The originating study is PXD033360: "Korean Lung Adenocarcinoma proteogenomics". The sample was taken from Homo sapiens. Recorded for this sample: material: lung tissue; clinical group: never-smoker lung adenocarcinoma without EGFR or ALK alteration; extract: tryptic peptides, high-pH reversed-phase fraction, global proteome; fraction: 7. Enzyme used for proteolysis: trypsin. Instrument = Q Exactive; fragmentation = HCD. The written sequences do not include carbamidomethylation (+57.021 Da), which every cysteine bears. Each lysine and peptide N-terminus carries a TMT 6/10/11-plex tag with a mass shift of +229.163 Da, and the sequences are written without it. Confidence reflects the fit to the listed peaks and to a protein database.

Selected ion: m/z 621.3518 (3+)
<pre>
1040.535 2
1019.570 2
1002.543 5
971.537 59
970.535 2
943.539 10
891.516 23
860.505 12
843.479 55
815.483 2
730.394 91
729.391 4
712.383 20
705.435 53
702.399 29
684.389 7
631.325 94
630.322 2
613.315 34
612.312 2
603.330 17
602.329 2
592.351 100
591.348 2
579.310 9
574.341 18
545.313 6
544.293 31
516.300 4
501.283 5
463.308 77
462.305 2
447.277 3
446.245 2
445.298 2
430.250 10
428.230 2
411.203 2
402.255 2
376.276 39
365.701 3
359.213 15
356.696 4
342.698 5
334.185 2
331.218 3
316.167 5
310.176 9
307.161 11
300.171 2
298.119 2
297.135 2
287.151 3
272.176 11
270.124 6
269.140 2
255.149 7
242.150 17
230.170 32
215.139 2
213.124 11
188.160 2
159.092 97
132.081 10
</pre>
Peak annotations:
m/z 159.09: immonium W
m/z 230.17: intact tag
m/z 242.15: LQ internal
m/z 272.18: WL-CO internal
m/z 300.17: WL internal
m/z 331.22: a1
m/z 359.21: b1
m/z 376.28: y1
m/z 402.26: a2
m/z 428.23: LQW internal
m/z 430.25: b2
m/z 445.30: y2-H2O
m/z 463.31: y2
m/z 501.28: y6-H2O++
m/z 516.30: a3
m/z 544.29: b3
m/z 574.34: y3-H2O
m/z 592.35: y3
m/z 603.33: a4
m/z 613.32: b4-H2O
m/z 631.33: b4
m/z 702.40: a5
m/z 705.44: y4
m/z 712.38: b5-H2O
m/z 730.39: b5
m/z 815.48: a6
m/z 843.48: b6
m/z 891.52: y5
m/z 943.54: a7
m/z 971.54: b7
m/z 1002.54: y6-NH3
m/z 1019.57: y6
Rank 1: EANSVLQWLESK (0.99)
Formula: C78[13C]8H138N18[15N]2O25
Calculated monoisotopic mass: 1861.0351 Da
Precursor mass error: -0.8 ppm
Explained intensity: 87%
From protein: Microtubule-actin cross-linking factor 1, isoforms 1/2/3/4/5 (MACF1, Q9UPN3)
Protein positions: 4473-4484
Taxon: Homo sapiens
Observed mass: 1861.034 Da
Order not fixed by the main ion series: none